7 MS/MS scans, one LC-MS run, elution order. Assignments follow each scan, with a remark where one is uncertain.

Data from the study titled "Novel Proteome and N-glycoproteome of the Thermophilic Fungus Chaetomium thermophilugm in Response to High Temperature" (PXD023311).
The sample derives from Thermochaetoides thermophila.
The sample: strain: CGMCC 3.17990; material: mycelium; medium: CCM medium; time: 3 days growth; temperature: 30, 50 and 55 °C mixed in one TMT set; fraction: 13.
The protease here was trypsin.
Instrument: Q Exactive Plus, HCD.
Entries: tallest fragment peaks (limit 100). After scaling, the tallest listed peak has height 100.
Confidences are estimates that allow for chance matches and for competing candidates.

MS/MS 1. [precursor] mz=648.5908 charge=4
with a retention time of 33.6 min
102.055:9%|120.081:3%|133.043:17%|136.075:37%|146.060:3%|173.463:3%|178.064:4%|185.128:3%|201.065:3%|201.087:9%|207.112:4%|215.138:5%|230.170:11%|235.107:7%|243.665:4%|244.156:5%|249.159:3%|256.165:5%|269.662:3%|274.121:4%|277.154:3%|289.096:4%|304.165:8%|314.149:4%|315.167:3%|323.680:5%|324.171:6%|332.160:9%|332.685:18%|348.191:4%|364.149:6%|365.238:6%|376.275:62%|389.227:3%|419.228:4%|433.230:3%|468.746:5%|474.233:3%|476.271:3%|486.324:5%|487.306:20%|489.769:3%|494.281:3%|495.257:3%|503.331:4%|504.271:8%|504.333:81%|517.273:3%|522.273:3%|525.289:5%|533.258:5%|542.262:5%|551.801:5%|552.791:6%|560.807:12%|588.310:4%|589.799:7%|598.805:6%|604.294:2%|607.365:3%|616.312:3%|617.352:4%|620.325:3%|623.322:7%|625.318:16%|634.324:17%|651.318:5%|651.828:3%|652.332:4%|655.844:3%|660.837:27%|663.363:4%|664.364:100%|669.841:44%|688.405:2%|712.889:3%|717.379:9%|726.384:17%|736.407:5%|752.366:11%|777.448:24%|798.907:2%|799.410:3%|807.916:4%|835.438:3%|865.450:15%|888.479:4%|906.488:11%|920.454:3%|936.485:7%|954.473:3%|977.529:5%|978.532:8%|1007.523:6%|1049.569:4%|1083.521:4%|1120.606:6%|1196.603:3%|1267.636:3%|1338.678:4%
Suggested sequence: [+229.1629]-W[+31.9898]LTYEELAALYAELC[+57.0215]QK[+229.1629] (confidence 85%)
Bond coverage: 11 of 16
Neutral mass: 2590.334 Da
Fragment annotation:
ion	m/z
Imm-E	102.06
Imm-C(cam)	133.04
Imm-Y	136.08
int(LA)	185.13
int(AE)	201.09
int(YA-CO)	207.11
int(LT)	215.14
intact tag	230.17
int(YA)	235.11
y2-NH3++	244.16
int(LY-CO)	249.16
int(LAA)	256.17
int(LC[+57.0215])	274.12
int(LY)	277.15
int(C[+57.0215]Q)	289.10
y3-NH3++	324.17
y3++	332.69
int(ALY)	348.19
int(YAE)	364.15
y1+	376.28
y4++	389.23
int(AALY)	419.23
y2-H2O+	486.32
y2-NH3+	487.31
y2+	504.33
y3+	664.36
y4+	777.45
y5-H2O+	888.48
y5+	906.49
b5+	954.47
y6+	977.53
b6+	1083.52
b7+	1196.60
b8+	1267.64
b9+	1338.68

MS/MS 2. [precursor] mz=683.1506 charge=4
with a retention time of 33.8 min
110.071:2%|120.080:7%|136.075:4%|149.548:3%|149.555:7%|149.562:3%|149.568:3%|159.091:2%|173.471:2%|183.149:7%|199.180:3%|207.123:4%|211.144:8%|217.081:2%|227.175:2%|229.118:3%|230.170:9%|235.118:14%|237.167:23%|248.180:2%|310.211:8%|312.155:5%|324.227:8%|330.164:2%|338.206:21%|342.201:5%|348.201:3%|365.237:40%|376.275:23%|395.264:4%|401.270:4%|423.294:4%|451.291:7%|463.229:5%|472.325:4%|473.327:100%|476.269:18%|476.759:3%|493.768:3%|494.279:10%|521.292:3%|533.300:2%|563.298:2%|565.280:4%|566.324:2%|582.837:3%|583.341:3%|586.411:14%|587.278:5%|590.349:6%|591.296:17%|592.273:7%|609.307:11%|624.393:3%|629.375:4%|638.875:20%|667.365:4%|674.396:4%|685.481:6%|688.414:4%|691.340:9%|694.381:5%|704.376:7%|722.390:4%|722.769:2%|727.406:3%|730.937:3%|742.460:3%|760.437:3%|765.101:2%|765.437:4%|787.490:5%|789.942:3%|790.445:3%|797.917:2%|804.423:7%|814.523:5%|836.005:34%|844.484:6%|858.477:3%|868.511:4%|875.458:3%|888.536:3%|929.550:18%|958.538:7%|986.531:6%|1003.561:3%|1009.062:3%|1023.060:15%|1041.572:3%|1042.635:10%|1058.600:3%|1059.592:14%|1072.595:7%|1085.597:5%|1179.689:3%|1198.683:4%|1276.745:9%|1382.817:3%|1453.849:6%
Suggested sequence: [+229.1629]-Q[-17.0265]LILDTYPLLAPHIDEVLPK[+229.1629] (confidence 65%)
Neutral mass: 2728.573 Da
Fragment annotation:
ion	m/z
Imm-H	110.07
Imm-Y	136.08
int(PL-CO)	183.15
int(LI-CO)	199.18
int(PH-CO)	207.12
int(PL)	211.14
int(DT)	217.08
int(LI)	227.18
int(LD)	229.12
intact tag	230.17
int(PH)	235.12
y2++	237.17
int(VLP)	310.21
int(LDT-H2O)	312.16
int(PLL)	324.23
int(LDT)	330.16
int(ILD)	342.20
int(PHI)	348.20
y1+	376.28
int(PLLA)	395.26
int(PHID)	463.23
y2+	473.33
y3+	586.41
y8++	590.35
int(PHIDE)	592.27
int(PLLAPH)	629.38
y9++	638.88
y10++	674.40
y4+	685.48
int(PHIDEV)	691.34
y11++	730.94
y5+	814.52
y13++	836.01
b13++	844.48
y6+	929.55
b15++	958.54
b16++	1023.06
b7-H2O+	1041.57
y7+	1042.64
b7+	1059.59
b17++	1072.60
y8+	1179.69
y9+	1276.75
b10+	1382.82
b11+	1453.85

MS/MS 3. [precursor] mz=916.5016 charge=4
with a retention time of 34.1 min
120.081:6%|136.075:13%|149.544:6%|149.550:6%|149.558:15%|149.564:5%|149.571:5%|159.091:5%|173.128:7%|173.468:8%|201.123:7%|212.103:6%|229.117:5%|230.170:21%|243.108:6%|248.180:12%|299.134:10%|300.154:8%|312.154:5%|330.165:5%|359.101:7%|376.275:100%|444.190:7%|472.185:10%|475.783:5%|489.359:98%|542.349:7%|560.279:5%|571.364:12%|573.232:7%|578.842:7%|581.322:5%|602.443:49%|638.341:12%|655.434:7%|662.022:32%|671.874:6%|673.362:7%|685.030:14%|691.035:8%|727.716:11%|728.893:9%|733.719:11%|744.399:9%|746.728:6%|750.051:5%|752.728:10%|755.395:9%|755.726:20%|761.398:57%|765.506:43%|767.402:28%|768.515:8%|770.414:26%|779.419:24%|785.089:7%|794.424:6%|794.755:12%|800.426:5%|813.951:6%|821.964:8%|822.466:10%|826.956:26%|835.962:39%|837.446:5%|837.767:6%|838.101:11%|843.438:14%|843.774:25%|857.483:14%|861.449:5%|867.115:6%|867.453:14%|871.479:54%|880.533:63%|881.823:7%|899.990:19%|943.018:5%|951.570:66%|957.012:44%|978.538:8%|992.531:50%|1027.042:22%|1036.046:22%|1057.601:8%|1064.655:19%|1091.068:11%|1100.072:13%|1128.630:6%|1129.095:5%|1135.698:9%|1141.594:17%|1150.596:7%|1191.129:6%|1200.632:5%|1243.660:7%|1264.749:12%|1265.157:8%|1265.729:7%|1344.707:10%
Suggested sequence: [+229.1629]-QAILIGHH[+57.0215]GENTIAGNASQTVEALADYLIK[+229.1629] (confidence 30%) / [+229.1629]-QAILIGH[+57.0215]HGENTIAGNASQTVEALADYLIK[+229.1629] (confidence 30%) / [+229.1629]-QAILIGHHGE[+57.0215]NTIAGNASQTVEALADYLIK[+229.1629] (confidence 10%)
Neutral mass: 3661.977 Da
Fragment annotation (top candidate):
ion	m/z
Imm-Y	136.08
int(TV-CO)	173.13
int(TV)	201.12
int(VE)	229.12
intact tag	230.17
int(AGN)	243.11
int(VEA)	300.15
int(TVE-H2O)	312.15
int(TVE)	330.17
y1+	376.28
y2+	489.36
b3+	542.35
b8++	578.84
b14+++	581.32
y3+	602.44
b16+++	638.34
b4+	655.43
b17+++	662.02
b10++	671.87
b18+++	691.04
b11++	728.89
b19+++	733.72
y4+	765.51
b20+++	767.40
b5+	768.52
b12-H2O++	770.41
b12++	779.42
b21+++	800.43
b13-H2O++	826.96
b13++	835.96
b22+++	843.44
b22+++ isotope	843.77
b23+++	867.12
b23+++ isotope	867.45
b14++	871.48
y5+	880.53
b15++	899.99
y6+	951.57
b16++	957.01
b17++	992.53
b18-H2O++	1027.04
b18++	1036.05
y7+	1064.66
b19-H2O++	1091.07
b19++	1100.07
y8+	1135.70
b20-H2O++	1141.59
b20++	1150.60
b21-H2O++	1191.13

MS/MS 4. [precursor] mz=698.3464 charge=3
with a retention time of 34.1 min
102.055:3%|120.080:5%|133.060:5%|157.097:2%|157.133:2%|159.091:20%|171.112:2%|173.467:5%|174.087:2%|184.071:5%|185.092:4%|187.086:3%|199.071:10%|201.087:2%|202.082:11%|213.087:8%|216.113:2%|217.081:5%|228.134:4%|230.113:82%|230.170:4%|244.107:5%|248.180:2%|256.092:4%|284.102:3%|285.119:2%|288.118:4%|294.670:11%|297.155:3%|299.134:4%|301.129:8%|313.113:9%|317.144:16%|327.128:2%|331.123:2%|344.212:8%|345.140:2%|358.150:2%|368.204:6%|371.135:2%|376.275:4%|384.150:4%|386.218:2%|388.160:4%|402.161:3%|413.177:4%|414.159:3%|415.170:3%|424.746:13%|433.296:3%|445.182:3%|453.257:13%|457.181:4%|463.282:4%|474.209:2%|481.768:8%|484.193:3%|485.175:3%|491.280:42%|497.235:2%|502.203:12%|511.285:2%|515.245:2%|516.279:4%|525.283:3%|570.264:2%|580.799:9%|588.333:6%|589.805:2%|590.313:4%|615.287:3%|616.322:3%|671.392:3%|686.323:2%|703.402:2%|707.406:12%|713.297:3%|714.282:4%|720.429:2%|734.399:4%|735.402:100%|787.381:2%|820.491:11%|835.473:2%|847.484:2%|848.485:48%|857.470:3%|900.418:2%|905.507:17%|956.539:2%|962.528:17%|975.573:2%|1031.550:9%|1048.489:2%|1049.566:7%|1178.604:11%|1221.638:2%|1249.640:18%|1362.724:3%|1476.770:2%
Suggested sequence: [+229.1629]-NFPFIGGSEAIGGWNSPN (confidence 99%)
Bond coverage: 15 of 17
Neutral mass: 2092.017 Da
Termini: one end was not made by the enzyme
Fragment annotation:
ion	m/z
Imm-E	102.06
Imm-F	120.08
y1+	133.06
int(SP-CO)	157.10
Imm-W	159.09
int(IG)	171.11
int(NS-CO)	174.09
int(NS-H2O)	184.07
int(SP)	185.09
int(SE-H2O)	199.07
int(EA)	201.09
int(NS)	202.08
y2-NH3+	213.09
int(GW-CO)	216.11
int(SE)	217.08
int(IGG)	228.13
y2+	230.11
intact tag	230.17
int(GW)	244.11
int(SEA)	288.12
y3-H2O+	299.13
int(WN)	301.13
y3+	317.14
int(GGSE)	331.12
b1+	344.21
int(GSEA)	345.14
int(GWN)	358.15
int(WNS)	388.16
y4-H2O+	413.18
y4-NH3+	414.16
int(GGWN)	415.17
int(GWNS)	445.18
a2+	463.28
b2+	491.28
b3+	588.33
a4+	707.41
y7-H2O+	713.30
y7-NH3+	714.28
b4+	735.40
a5+	820.49
b5+	848.49
b6+	905.51
b7+	962.53
b8-H2O+	1031.55
b8+	1049.57
b9+	1178.60
a10+	1221.64
b10+	1249.64
b11+	1362.72
b13+	1476.77

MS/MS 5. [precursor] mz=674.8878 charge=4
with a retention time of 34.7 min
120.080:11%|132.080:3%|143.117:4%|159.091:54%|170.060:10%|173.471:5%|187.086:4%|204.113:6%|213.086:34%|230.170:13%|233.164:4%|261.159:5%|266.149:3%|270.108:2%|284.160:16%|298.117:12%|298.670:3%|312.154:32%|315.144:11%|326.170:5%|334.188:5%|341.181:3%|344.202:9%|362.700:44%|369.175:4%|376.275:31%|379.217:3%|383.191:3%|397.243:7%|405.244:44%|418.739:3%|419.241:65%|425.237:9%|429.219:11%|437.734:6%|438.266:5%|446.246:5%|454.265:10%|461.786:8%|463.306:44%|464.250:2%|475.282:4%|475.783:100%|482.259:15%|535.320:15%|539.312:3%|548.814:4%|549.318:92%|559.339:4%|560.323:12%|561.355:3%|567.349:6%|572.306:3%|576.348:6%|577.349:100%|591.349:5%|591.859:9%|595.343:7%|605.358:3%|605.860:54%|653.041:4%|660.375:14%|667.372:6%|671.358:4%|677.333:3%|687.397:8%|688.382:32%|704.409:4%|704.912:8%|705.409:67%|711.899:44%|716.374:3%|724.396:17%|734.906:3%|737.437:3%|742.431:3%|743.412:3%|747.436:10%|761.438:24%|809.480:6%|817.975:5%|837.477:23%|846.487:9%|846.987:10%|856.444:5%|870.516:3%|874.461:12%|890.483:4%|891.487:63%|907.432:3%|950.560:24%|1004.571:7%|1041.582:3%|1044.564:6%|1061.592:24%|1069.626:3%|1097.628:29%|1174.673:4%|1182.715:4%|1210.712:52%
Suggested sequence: [+229.1629]-AHTGAGILFLPDVIGIWQNSK[+229.1629] selected as M+1 (confidence 99%)
Bond coverage: 18 of 20
Neutral mass: 2695.522 Da (M+1 peak)
Fragment annotation:
ion	m/z
Imm-F	120.08
Imm-W	159.09
int(PD)	213.09
intact tag	230.17
int(LF-CO)	233.16
int(LF)	261.16
b4++	298.67
int(PDV)	312.15
int(WQ)	315.14
int(LPD)	326.17
b5++	334.19
y4-H2O++	344.20
b6++	362.70
y1+	376.28
b7++	419.24
int(LPDV)	425.24
y5-NH3++	437.73
b2+	438.27
y5++	446.25
y2+	463.31
b8++	475.78
int(PDVIG)	482.26
b3+	539.31
b9++	549.32
y3-H2O+	559.34
y3-NH3+	560.32
y3+	577.35
int(PDVIGI)	595.34
b10++	605.86
b5+	667.37
y4-H2O+	687.40
y4-NH3+	688.38
y4+	705.41
b12++	711.90
b6+	724.40
y11-NH3++	734.91
y11++	743.41
b13++	761.44
a7+	809.48
b14++	817.98
b7+	837.48
b15++	846.49
b15++ isotope	846.99
y5-NH3+	874.46
y5+	891.49
b8+	950.56
y6+	1004.57
y7-NH3+	1044.56
y7+	1061.59
a9+	1069.63
b9+	1097.63
y8+	1174.67
a10+	1182.72
b10+	1210.71

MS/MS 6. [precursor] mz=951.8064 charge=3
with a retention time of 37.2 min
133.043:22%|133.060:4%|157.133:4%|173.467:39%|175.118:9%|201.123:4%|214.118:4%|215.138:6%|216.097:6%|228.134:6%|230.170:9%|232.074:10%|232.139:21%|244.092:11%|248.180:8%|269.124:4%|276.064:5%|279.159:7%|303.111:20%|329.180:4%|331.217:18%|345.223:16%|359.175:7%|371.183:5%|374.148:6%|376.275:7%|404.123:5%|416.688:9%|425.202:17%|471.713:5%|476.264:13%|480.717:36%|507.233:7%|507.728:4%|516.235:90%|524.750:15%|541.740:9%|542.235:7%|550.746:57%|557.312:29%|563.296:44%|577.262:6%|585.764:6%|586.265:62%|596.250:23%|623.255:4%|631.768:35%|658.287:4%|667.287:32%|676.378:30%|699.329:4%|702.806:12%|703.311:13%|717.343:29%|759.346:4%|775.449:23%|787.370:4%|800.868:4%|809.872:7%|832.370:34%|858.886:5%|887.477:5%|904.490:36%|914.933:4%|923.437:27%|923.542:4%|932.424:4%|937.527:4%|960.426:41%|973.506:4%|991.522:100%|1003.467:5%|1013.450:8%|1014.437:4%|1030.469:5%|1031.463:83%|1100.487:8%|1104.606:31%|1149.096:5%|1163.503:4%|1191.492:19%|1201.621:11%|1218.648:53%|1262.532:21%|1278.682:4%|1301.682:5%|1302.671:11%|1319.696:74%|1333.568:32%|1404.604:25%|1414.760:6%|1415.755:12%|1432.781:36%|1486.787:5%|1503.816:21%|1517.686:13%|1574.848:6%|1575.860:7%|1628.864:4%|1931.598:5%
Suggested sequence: [+229.1629]-TPEC[+57.0215]DQAC[+57.0215]AAALTNLSEVLSM[+15.9949]LGR selected as M+1 (confidence 90%)
Bond coverage: 14 of 23
Neutral mass: 2852.397 Da (M+1 peak)
Fragment annotation:
ion	m/z
Imm-C(cam)	133.04
y1+	175.12
int(AAA)	214.12
intact tag	230.17
y2+	232.14
int(AC[+57.0215]A)	303.11
int(LTN)	329.18
b1+	331.22
y3+	345.22
int(AC[+57.0215]AA)	374.15
int(C[+57.0215]DQ)	404.12
b3+	557.31
b4-H2O+	699.33
b4+	717.34
b5+	832.37
b6+	960.43
a7+	1003.47
b7-H2O+	1013.45
b7-NH3+	1014.44
b7+	1031.46
a8+	1163.50
b8+	1191.49
b9+	1262.53
b10+	1333.57
b11+	1404.60
b12+	1517.69

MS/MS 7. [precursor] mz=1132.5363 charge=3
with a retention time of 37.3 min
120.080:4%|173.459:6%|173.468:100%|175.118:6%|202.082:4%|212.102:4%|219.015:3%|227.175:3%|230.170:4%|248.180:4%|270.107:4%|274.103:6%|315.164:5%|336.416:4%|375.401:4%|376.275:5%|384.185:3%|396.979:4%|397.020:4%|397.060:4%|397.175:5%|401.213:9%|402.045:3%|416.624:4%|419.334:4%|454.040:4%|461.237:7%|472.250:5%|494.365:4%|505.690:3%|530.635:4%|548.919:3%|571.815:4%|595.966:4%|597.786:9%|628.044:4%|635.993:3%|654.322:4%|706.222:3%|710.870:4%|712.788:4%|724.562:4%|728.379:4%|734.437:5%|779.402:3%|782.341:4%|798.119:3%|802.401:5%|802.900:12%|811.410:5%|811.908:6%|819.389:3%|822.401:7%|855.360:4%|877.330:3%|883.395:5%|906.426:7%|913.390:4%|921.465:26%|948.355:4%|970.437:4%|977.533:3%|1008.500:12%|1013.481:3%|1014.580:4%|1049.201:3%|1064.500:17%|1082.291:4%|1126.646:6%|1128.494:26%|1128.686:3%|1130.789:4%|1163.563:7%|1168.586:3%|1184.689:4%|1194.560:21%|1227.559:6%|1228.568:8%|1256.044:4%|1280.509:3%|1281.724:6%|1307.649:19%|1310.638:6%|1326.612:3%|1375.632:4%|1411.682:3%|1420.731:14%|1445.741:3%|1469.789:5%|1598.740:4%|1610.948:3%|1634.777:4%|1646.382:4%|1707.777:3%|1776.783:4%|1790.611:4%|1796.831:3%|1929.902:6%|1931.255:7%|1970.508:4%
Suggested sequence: [+229.1629]-LC[+57.0215]DFGVSGELINSIADTFVGTSTYM[+15.9949]APER (confidence 90%)
Bond coverage: 14 of 28
Neutral mass: 3394.587 Da
Fragment annotation:
ion	m/z
Imm-F	120.08
y1+	175.12
intact tag	230.17
int(SGE)	274.10
int(INS)	315.16
y3-NH3+	384.19
y3+	401.21
y4+	472.25
y6+	782.34
b5+	822.40
y7+	883.40
y8-CH4SO+	906.43
b6+	921.47
y8+	970.44
b7+	1008.50
y10-CH4SO+	1064.50
y10+	1128.49
y11-CH4SO+	1163.56
b9+	1194.56
y11+	1227.56
y11+ isotope	1228.57
b10+	1307.65
y12-CH4SO+	1310.64
y13-CH4SO+	1411.68
b11+	1420.73